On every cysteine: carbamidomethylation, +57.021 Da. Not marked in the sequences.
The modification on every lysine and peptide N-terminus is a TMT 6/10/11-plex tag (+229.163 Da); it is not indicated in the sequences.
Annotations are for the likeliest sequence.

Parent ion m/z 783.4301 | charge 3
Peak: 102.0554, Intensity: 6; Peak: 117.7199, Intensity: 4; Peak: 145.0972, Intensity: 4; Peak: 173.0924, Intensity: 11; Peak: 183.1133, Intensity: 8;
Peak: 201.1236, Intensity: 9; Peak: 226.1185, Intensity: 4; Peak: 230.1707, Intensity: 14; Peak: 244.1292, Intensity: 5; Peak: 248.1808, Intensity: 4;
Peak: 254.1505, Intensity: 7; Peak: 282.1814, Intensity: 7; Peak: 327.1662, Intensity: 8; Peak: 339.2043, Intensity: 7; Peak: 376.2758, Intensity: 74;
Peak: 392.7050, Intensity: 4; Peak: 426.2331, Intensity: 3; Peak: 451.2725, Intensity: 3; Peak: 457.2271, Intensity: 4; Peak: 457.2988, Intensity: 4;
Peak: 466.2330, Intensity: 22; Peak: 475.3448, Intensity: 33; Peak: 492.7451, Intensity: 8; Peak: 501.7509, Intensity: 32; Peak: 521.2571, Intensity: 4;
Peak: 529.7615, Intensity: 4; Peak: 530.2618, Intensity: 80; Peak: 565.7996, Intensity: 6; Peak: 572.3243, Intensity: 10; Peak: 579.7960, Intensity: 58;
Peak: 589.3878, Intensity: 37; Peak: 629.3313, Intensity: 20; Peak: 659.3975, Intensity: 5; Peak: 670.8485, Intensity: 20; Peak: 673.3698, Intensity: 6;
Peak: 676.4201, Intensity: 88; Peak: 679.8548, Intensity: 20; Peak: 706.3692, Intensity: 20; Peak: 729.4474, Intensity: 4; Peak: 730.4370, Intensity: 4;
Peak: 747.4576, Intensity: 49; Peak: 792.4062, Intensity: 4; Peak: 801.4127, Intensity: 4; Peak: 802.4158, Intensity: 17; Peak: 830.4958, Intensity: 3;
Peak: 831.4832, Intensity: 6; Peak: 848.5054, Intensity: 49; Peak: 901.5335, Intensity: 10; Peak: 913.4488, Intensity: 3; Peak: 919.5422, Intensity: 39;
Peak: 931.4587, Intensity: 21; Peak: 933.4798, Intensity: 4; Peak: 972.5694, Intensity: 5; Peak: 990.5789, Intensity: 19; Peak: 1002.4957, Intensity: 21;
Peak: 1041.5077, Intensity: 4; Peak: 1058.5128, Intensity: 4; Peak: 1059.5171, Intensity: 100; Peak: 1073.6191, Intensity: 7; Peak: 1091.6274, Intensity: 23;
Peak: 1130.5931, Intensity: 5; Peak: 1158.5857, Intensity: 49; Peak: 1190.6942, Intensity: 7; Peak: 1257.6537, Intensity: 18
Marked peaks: 102.0554 = imm(E), 145.0972 = int(TA-CO), 173.0924 = int(TA), 183.1133 = int(VT-H2O), 201.1236 = int(VT), 226.1185 = int(TAA-H2O), 230.1707 = cleaved tag, 244.1292 = int(TAA), 376.2758 = y1, 451.2725 = y7-H2O++, 457.2988 = b2, 475.3448 = y2, 572.3243 = b3, 589.3878 = y3, 659.3975 = y4-NH3, 673.3698 = b4, 676.4201 = y4, 729.4474 = y5-H2O, 730.4370 = y5-NH3, 747.4576 = y5, 802.4158 = b5, 830.4958 = y6-H2O, 831.4832 = y6-NH3, 848.5054 = y6, 901.5335 = y7-H2O, 913.4488 = b6-H2O, 919.5422 = y7, 931.4587 = b6, 972.5694 = y8-H2O, 990.5789 = y8, 1002.4957 = b7, 1041.5077 = b8-H2O, 1059.5171 = b8, 1073.6191 = y9-H2O, 1091.6274 = y9, 1130.5931 = a9, 1158.5857 = b9, 1190.6942 = y10, 1257.6537 = b10
Rank 1: QVDTEEAGVVTAATASNVK, high, 99%
Molecular formula: C94[13C]8H172N24[15N]2O36
Mass error: +2.0 ppm
Explained intensity: 69%
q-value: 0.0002
From protein: PC4 and SFRS1-interacting protein (Psip1, Q812D1)

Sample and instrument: The sample is from Rattus norvegicus. Recorded for this sample: material: adenohypophysis; multiplexed conditions: negative control and GnRH (gonadorelin) treated. Peptides were generated by digestion with trypsin. Mass spectrometer Q Exactive HF, fragmentation HCD.